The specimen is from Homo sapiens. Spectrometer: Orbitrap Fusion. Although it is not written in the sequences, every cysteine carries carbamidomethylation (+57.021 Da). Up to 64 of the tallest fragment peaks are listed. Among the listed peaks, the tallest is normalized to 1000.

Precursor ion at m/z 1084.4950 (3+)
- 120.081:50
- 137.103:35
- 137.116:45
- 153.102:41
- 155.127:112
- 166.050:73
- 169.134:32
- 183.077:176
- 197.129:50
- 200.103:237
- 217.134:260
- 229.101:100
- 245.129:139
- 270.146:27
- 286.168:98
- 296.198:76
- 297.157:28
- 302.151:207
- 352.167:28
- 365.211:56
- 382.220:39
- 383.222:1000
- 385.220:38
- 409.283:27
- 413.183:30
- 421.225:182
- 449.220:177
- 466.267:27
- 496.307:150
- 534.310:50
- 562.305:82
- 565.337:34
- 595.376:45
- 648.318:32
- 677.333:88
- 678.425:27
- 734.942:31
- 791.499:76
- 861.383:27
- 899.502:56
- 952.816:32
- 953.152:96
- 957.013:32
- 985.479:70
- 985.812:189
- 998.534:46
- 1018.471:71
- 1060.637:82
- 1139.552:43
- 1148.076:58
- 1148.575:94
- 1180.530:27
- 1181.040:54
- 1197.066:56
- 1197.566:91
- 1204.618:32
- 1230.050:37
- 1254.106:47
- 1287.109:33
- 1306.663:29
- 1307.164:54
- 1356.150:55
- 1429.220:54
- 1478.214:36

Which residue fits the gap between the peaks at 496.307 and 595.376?
The gap comes to 99.069. The residue that fits is valine (V), residue mass 99.068.

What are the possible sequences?
1. AQPFGFIDS[+79.9663]DT[+79.9663]DAEEER[+10.0083]IPATPVVIPMK[+8.0142] (98%)

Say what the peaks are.
120.081 = F immonium, 137.116 = y1-18, 155.127 = y1, 169.134 = int(PV-28), 183.077 = b2-17, 197.129 = int(PV), 200.103 = b2, 217.134 = int(PF-28), 229.101 = int(PM), 245.129 = int(PF), 270.146 = int(PAT), 286.168 = y2, 296.198 = int(PVV), 297.157 = b3, 302.151 = int(PFG), 352.167 = int(FGF), 365.211 = y3-18, 383.222 = y3, 409.283 = int(PVVI), 449.220 = int(PFGF), 466.267 = int(PATPV), 496.307 = y4, 562.305 = int(PFGFI), 565.337 = int(PATPVV), 595.376 = y5, 648.318 = b6, 677.333 = int(PFGFID), 734.942 = y13^2+, 791.499 = y7, 899.502 = y16^2+, 957.013 = y17^2+, 998.534 = y18-98^2+, 1060.637 = y10, 1139.552 = y20-98^2+, 1197.066 = y21-98^2+, 1197.566 = y21-98^2+ isotope